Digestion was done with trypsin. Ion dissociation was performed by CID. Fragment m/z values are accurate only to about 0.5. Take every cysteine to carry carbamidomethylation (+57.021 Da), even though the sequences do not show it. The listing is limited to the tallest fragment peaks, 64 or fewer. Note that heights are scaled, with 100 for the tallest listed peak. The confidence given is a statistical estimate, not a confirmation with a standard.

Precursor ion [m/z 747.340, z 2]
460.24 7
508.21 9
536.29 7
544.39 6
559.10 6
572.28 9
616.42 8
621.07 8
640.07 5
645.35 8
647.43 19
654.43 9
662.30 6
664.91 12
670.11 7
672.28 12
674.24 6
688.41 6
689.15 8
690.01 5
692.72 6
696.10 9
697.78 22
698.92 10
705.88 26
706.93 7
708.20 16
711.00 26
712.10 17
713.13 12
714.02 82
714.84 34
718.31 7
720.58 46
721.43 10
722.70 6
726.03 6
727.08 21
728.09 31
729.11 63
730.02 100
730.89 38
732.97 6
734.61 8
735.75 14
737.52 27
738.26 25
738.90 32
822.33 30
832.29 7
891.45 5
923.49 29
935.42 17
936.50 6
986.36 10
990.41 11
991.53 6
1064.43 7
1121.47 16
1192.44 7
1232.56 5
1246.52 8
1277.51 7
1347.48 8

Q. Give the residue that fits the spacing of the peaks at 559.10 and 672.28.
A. Here the gap is 113.18, a match for leucine or isoleucine (L/I) with its residue mass of 113.08.

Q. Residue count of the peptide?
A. It has 14 residues.

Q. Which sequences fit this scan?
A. VSDAGELNSLMDDK (prob. 99%)

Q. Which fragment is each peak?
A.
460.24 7 unassigned
508.21 9 y4
536.29 7 unassigned
544.39 6 unassigned
559.10 6 b6
572.28 9 unassigned
616.42 8 unassigned
621.07 8 unassigned
640.07 5 unassigned
645.35 8 unassigned
647.43 19 unassigned
654.43 9 y12²⁺
662.30 6 unassigned
664.91 12 unassigned
670.11 7 unassigned
672.28 12 b7
674.24 6 unassigned
688.41 6 unassigned
689.15 8 unassigned
690.01 5 unassigned
692.72 6 unassigned
696.10 9 unassigned
697.78 22 y13²⁺
698.92 10 unassigned
705.88 26 unassigned
706.93 7 unassigned
708.20 16 y6
711.00 26 unassigned
712.10 17 unassigned
713.13 12 unassigned
714.02 82 unassigned
714.84 34 unassigned
718.31 7 unassigned
720.58 46 unassigned
721.43 10 unassigned
722.70 6 unassigned
726.03 6 unassigned
727.08 21 unassigned
728.09 31 unassigned
729.11 63 unassigned
730.02 100 unassigned
730.89 38 unassigned
732.97 6 unassigned
734.61 8 unassigned
735.75 14 unassigned
737.52 27 unassigned
738.26 25 precursor-H2O²⁺
738.90 32 unassigned
822.33 30 y7
832.29 7 unassigned
891.45 5 unassigned
923.49 29 unassigned
935.42 17 y8
936.50 6 y8 M+1
986.36 10 b10
990.41 11 unassigned
991.53 6 unassigned
1064.43 7 y9
1121.47 16 y10
1192.44 7 y11
1232.56 5 b12
1246.52 8 unassigned
1277.51 7 unassigned
1347.48 8 b13

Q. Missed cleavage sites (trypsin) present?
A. None present.

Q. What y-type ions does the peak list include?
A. y4, y6, y7, y8, y9, y10, y11, y12 and y13.

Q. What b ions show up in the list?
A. b6, b7, b10, b12 and b13.